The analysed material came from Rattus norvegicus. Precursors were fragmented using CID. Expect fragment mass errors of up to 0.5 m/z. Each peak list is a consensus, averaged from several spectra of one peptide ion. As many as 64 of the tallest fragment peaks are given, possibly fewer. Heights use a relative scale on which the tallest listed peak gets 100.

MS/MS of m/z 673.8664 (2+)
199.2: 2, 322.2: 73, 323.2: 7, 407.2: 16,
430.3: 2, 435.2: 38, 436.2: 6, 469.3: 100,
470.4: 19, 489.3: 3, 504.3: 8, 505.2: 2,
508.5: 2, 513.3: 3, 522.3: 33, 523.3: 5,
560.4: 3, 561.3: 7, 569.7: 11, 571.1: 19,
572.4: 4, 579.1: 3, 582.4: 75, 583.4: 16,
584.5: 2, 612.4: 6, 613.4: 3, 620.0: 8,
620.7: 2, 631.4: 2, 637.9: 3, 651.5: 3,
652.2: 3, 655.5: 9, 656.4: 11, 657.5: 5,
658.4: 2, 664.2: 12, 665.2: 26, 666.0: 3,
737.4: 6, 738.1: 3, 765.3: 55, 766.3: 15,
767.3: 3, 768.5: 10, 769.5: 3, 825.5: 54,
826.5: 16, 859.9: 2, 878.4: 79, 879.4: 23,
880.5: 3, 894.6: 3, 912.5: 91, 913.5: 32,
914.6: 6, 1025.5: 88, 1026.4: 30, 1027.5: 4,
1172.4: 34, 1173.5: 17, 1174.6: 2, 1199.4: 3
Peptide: E[-18.0106]PLISGWLFFR (0.99)
Calculated mass: 1345.7183 Da; Order taken from the database: E1-P2
Marked peaks:
199.2: 2 [?], 322.2: 73 [y(2) or b(3)], 323.2: 7 [?], 407.2: 16 [a(4)],
430.3: 2 [?], 435.2: 38 [b(4)], 436.2: 6 [b(4) iso1], 469.3: 100 [y(3)],
470.4: 19 [y(3) iso1], 489.3: 3 [?], 504.3: 8 [b(5)-H2O], 505.2: 2 [b(5)-H2O iso1],
508.5: 2 [?], 513.3: 3 [?], 522.3: 33 [b(5)], 523.3: 5 [b(5) iso1],
560.4: 3 [?], 561.3: 7 [b(6)-H2O], 569.7: 11 [y(9)++], 571.1: 19 [?],
572.4: 4 [?], 579.1: 3 [?], 582.4: 75 [y(4)], 583.4: 16 [y(4) iso1],
584.5: 2 [?], 612.4: 6 [?], 613.4: 3 [?], 620.0: 8 [?],
620.7: 2 [?], 631.4: 2 [?], 637.9: 3 [?], 651.5: 3 [?],
652.2: 3 [?], 655.5: 9 [?], 656.4: 11 [?], 657.5: 5 [?],
658.4: 2 [?], 664.2: 12 [?], 665.2: 26 [parent-H2O++], 666.0: 3 [?],
737.4: 6 [a(7)], 738.1: 3 [?], 765.3: 55 [b(7)], 766.3: 15 [b(7) iso1],
767.3: 3 [?], 768.5: 10 [y(5)], 769.5: 3 [y(5) iso1], 825.5: 54 [y(6)],
826.5: 16 [y(6) iso1], 859.9: 2 [?], 878.4: 79 [b(8)], 879.4: 23 [b(8) iso1],
880.5: 3 [?], 894.6: 3 [y(7)-H2O], 912.5: 91 [y(7)], 913.5: 32 [y(7) iso1],
914.6: 6 [?], 1025.5: 88 [y(8)], 1026.4: 30 [y(8) iso1], 1027.5: 4 [?],
1172.4: 34 [b(10)], 1173.5: 17 [b(10) iso1], 1174.6: 2 [?], 1199.4: 3 [?]